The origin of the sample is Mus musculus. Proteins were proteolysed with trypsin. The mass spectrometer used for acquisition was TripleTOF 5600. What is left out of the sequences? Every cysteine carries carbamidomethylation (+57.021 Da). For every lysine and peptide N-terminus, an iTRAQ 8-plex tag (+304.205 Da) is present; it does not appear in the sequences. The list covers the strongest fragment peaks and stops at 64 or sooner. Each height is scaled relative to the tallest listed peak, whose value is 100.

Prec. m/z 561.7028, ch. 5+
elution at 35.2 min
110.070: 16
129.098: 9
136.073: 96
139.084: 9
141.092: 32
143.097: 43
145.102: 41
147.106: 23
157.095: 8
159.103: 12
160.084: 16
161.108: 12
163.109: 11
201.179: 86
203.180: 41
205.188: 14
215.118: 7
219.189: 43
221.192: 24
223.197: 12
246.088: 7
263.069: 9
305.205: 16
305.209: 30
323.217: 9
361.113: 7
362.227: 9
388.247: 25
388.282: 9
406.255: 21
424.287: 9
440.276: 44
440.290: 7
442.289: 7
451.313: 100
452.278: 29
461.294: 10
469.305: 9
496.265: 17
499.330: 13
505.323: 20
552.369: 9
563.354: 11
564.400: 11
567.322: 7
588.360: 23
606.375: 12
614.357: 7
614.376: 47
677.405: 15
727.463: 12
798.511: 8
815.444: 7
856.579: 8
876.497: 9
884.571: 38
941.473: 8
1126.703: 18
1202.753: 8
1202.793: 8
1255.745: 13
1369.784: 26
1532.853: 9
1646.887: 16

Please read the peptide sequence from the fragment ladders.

Since the precursor at m/z 561.7028 has charge 5+, its neutral mass is 2803.478 Da.

With water plus a proton (19.018) as the starting point, the y ladder from the C-terminus reads:
y1 451.313: +432.295 = K(+304.21)
y2 614.376: +163.063 = Y
y3 727.463: +113.087 = L/I
y4 798.511: +71.048 = A
Difference between MH+ and the last y ion: 2005.97 = residues not identified by this step

Series: b; read from: N-terminus; start: a proton (1.007):
b1 452.278: +451.271 = F with the terminal +304.21
b2 884.571: +432.293 = K(+304.21)
b4 1126.703: +242.132 = maybe E + L/I; order not shown
b5 1255.745: +129.042 = E
b6 1369.784: +114.039 = N
b7 1532.853: +163.069 = Y
b8 1646.887: +114.034 = N

From b 1646.887, y 798.511 and the neutral mass: 360.09 = residues not identified by this step

What the steps support is FK[242.132 Da]ENYN[360.09 Da]ALYK; they leave the rest open. L = Leu or Ile.

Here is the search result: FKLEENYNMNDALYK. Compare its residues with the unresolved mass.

LE accounts for the 242.132 gap (calc. 242.127).
MND accounts for the 360.09 gap (calc. 360.110).
The whole peptide comes to 2803.498 Da, against 2803.478 measured.

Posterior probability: 99%
Annotated peaks: 451.31 is y1 | 614.38 is y2 | 727.46 is y3 | 798.51 is y4 | 452.28 is b1 | 884.57 is b2 | 499.33 is b3(2+) | 1126.70 is b4 | 1255.75 is b5 | 1369.78 is b6 | 1532.85 is b7 | 1646.89 is b8 | 815.44 is b8-NH3(2+) | 424.29 is a1 | 856.58 is a2 | 361.11 is int(MND) | 136.07 is imm. Y | 305.21 is cleaved tag